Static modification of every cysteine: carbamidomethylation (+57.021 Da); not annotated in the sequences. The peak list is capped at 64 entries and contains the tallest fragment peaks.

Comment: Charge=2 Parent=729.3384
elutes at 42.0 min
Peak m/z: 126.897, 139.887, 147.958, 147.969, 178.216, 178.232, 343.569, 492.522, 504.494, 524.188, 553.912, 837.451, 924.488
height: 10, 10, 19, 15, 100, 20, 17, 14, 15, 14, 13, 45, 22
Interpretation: (+42.01)-M(+15.99)EGSASPPEK(+114.04)PR (prob. 0.60)
Annotation: y6 = 837.451; y7 = 924.488

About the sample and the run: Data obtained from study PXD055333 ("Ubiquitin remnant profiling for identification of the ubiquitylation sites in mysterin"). The sample comes from Homo sapiens. Sample conditions: strain: HEK293T; material: cells; extract: K-ε-GG ubiquitin remnant peptide enrichment. enzyme=trypsin. The measurements used Orbitrap Fusion Lumos as the mass spectrometer and HCD for fragmentation.